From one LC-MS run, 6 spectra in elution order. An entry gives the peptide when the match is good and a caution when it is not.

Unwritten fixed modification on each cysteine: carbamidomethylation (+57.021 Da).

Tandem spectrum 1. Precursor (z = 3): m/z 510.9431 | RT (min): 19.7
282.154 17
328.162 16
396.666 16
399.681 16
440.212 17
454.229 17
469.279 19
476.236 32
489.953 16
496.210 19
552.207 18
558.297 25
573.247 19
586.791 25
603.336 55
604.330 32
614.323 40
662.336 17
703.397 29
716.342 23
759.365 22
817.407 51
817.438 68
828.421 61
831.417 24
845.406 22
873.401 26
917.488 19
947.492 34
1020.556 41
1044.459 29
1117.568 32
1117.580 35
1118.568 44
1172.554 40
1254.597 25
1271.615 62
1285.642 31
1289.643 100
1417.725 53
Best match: LKGNGGSVDVKDN(deam)VK
ID confidence: very likely
Competing matches: -
Mods: deamidation on N13
Bonds covered: 8 of 14
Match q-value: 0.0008
Species: Chryseobacterium nematophagum
Neutral mass: 1529.807 Da
Explained peaks:
ion	m/z
y4	476.236
y5	604.330
b7	614.323
y6	703.397
b9	828.421
y8	917.488
y11	1118.568
y13-H2O	1271.615
b13	1285.642
y13	1289.643
y14	1417.725

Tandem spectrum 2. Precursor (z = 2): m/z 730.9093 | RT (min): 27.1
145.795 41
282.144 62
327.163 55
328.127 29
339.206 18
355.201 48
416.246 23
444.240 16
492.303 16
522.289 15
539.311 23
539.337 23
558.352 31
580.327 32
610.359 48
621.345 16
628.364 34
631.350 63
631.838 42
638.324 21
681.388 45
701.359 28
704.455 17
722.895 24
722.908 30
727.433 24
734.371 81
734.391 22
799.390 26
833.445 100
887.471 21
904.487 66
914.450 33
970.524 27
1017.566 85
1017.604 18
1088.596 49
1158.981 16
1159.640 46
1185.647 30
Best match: TVTAALAVNETSKR
ID confidence: near certain
Competing matches: -
Mods: none
Bonds covered: 7 of 13
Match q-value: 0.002
Species: Chryseobacterium nematophagum
Neutral mass: 1459.804 Da
Cleavage: one end was not made by the enzyme
Explained peaks:
ion	m/z
b4-H2O	355.201
a5	416.246
b5	444.240
b6-H2O	539.311
y11 2+	580.327
b7-H2O	610.359
b7	628.364
b8	727.433
y6	734.371
y7	833.445
y8-NH3	887.471
y8	904.487
b10	970.524
y9	1017.566
y10	1088.596
y11	1159.640

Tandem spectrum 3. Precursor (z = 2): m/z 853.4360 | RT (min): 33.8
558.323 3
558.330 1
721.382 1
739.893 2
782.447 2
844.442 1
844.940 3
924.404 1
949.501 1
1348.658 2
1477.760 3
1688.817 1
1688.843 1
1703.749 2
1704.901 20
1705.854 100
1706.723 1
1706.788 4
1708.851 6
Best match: VIIQGRN(deam)GSFDIDDR
ID confidence: long shot
Competing matches: VIIQ(deam)GRNGSFDIDDR (long shot)
Neutral mass: 1704.857 Da
Explained peaks (top candidate):
ion	m/z
b7	782.447
y8	924.404
prec	1705.854

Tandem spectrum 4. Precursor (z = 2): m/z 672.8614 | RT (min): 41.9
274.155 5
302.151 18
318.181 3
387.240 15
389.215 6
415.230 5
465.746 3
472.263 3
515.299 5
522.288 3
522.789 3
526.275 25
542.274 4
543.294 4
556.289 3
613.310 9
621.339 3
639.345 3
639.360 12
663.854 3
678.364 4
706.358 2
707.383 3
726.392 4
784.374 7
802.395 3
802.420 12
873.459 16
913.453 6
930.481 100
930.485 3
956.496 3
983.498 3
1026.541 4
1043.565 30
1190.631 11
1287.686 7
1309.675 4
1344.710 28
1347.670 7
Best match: GPFLGAYIHAGNK
ID confidence: near certain
Competing matches: -
Mods: none
Bonds covered: 10 of 12
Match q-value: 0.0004
Species: Chryseobacterium nematophagum
Neutral mass: 1343.708 Da
Cleavage: one end was not made by the enzyme
Explained peaks:
ion	m/z
a3	274.155
b3	302.151
y3	318.181
a4	387.240
y4	389.215
b4	415.230
y9 2+	465.746
b5	472.263
a6	515.299
y10 2+	522.288
y10 2+ M+1	522.789
y5	526.275
b6	543.294
y6	639.360
prec-H2O 2+	663.854
a7	678.364
b7	706.358
y7	802.420
y8	873.459
y9-NH3	913.453
y9	930.481
b9	956.496
y10-NH3	1026.541
y10	1043.565
y11	1190.631
y12	1287.686
prec	1344.710

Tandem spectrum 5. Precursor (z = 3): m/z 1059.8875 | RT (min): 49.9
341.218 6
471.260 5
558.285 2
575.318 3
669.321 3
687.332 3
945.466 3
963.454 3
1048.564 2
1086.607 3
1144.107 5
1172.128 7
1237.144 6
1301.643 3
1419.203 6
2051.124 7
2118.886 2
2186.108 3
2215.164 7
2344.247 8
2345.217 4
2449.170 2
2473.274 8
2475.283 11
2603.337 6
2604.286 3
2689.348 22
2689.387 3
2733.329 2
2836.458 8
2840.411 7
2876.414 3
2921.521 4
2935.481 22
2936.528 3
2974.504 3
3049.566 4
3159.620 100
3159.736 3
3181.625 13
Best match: QLVFSEMGAYATHNVSNIKLENNSIIVGK selected as M+1
ID confidence: likely
Competing matches: QLVFSEMGAYATHN(deam)VSNIKLENNSIIVGK (long shot); QLVFSEMGAYATHNVSN(deam)IKLENNSIIVGK (long shot)
Species: Chryseobacterium nematophagum
Neutral mass: 3176.641 Da (M+1 peak)
Explained peaks (top candidate):
ion	m/z
b3	341.218
b4-NH3	471.260
b5-NH3	558.285
b5	575.318
b6-NH3	687.332
b9	963.454
y10	1086.607
y23 2+	1237.144
y24 2+	1301.643
y19	2051.124
b20-H2O	2186.108
y23	2473.274
y25	2689.348
y27	2935.481

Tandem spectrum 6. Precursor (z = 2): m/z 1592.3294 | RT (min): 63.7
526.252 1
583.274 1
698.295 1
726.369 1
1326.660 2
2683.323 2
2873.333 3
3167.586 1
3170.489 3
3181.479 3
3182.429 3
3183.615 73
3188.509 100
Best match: ILVSSPNTNTPITGTFNVPADAFVSLTDYK selected as M+1
ID confidence: toss-up
Competing matches: -
Neutral mass: 3182.644 Da (M+1 peak)
Explained peaks:
ion	m/z
y4	526.252
y6	726.369
y12	1326.660
y25	2683.323

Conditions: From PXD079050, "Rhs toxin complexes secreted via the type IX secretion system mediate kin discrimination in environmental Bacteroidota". The sample analysed here came from Chryseobacterium nematophagum. Sample conditions: material: culture supernatant (secreted proteins); genotype: wild type; time: overnight culture; extract: TCA precipitation. The proteins underwent trypsin digestion. The data come from timsTOF HT.